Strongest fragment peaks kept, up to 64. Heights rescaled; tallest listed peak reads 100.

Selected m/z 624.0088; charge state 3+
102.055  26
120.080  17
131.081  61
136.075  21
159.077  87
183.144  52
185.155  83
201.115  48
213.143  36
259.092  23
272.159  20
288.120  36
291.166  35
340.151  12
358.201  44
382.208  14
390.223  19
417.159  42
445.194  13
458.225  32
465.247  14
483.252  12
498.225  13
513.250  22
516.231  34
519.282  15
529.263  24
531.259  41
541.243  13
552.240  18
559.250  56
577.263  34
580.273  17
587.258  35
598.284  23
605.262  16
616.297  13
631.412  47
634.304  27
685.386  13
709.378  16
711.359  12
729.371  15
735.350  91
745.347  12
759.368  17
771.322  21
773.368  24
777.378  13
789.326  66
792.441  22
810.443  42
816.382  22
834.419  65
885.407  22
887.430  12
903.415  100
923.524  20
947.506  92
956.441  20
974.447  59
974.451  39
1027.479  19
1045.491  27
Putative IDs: {"LVDPLGNTILVTDEVSGK": 0.90}
Mods: none
Formula: C82H140N20O29
Precursor error: -2.6 ppm
Matched intensity: 23%
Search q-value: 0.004
Fragment ions:
102.055  26 = imm E
120.080  17 = ?
131.081  61 = ?
136.075  21 = ?
159.077  87 = ?
183.144  52 = ?
185.155  83 = ?
201.115  48 = ?
213.143  36 = ?
259.092  23 = ?
272.159  20 = ?
288.120  36 = ?
291.166  35 = y3
340.151  12 = ?
358.201  44 = ?
382.208  14 = internal-PLGN
390.223  19 = ?
417.159  42 = ?
445.194  13 = internal-VTDE
458.225  32 = ?
465.247  14 = y9-H2O²⁺
483.252  12 = ?
498.225  13 = ?
513.250  22 = ?
516.231  34 = ?
519.282  15 = y5
529.263  24 = ?
531.259  41 = ?
541.243  13 = ?
552.240  18 = ?
559.250  56 = ?
577.263  34 = ?
580.273  17 = ?
587.258  35 = ?
598.284  23 = ?
605.262  16 = ?
616.297  13 = y6-H2O
631.412  47 = ?
634.304  27 = y6
685.386  13 = ?
709.378  16 = b7
711.359  12 = ?
729.371  15 = ?
735.350  91 = y7
745.347  12 = ?
759.368  17 = ?
771.322  21 = ?
773.368  24 = ?
777.378  13 = ?
789.326  66 = ?
792.441  22 = ?
810.443  42 = b8
816.382  22 = ?
834.419  65 = y8
885.407  22 = ?
887.430  12 = ?
903.415  100 = ?
923.524  20 = b9
947.506  92 = y9
956.441  20 = ?
974.447  59 = ?
974.451  39 = ?
1027.479  19 = ?
1045.491  27 = ?

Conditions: Enzymatic digestion was performed using trypsin.